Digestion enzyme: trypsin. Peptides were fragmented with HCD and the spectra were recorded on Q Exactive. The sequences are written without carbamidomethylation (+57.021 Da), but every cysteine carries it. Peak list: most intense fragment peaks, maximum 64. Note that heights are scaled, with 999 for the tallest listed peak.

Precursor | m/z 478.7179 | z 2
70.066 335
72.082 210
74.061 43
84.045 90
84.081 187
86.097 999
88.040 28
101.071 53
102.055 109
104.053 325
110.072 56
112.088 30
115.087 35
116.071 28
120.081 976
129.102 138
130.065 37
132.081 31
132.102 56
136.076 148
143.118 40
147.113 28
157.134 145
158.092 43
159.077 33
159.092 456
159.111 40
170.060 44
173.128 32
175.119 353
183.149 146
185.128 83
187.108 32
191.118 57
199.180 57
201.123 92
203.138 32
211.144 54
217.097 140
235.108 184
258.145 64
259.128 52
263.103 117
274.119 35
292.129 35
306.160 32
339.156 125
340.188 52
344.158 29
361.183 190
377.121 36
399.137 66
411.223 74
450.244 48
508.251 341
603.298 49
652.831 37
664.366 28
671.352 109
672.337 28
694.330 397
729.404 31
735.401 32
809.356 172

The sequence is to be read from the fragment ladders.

The precursor sits at m/z 478.7179 with charge 2+, so the neutral mass is 955.421 Da.

y ladder as read from the C-terminus, with water plus a proton (19.018) as the base:
y1 175.119: +156.101 = R
y? 361.183: +186.064 = a gap that could be W, or A + D, or E + G
y? 508.251: +147.068 = F
y? 694.330: +186.079 = W
y? 809.356: +115.026 = D
Step from the final y ion to the whole peptide (MH+): 147.07 = F

These singly charged ions give only part of the sequence: FDWF[gap 186.064]R.

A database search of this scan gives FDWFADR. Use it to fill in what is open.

The gap of 186.064 is AD, calculated 186.064.
The whole peptide comes to 955.419 Da, against 955.421 measured.

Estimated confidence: 98%
Identified fragments:
immonium F: 120.081
immonium W: 159.092
y5: 694.330
y1: 175.119
y4: 508.251
y3: 361.183
a2: 235.108
y6: 809.356
y5-NH3++: 339.156
b2: 263.103
y1-NH3: 158.092
immonium R-NH3: 112.088
y3-NH3: 344.158
immonium D: 88.040